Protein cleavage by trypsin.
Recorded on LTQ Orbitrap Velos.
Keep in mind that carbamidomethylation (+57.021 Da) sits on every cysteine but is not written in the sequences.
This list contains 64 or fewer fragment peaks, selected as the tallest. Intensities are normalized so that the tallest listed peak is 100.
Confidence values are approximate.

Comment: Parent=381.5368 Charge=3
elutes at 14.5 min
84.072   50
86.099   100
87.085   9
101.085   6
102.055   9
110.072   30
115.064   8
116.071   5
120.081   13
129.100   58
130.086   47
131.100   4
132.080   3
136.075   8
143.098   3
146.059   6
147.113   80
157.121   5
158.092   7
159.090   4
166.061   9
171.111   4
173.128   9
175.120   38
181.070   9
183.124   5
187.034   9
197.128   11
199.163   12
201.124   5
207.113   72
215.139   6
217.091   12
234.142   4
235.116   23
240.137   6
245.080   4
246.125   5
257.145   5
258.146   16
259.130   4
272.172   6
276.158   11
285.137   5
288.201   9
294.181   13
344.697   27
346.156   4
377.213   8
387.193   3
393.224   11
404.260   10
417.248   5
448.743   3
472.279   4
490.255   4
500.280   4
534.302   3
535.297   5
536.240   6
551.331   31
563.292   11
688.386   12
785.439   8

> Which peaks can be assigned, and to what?
175.120 y1 +R, 404.260 y3 +TK, 551.331 y4 +F, 688.386 y5 +H, 344.697 y5^2+, 785.439 y6 +P, 393.224 y6^2+, 158.092 y1-17, 534.302 y4-17, 448.743 y7-18^2+, 201.124 a2, 102.055 E immonium, 110.072 H immonium, 120.081 F immonium

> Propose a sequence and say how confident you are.
- IDEPHFTKR (99%)

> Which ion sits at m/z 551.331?
The signal at m/z 551.331 is annotated y4: the last 4 residues (FTKR), charge 1+.

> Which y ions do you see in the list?
y1, y3, y4, y5 and y6.

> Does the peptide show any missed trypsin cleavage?
1, namely after K8.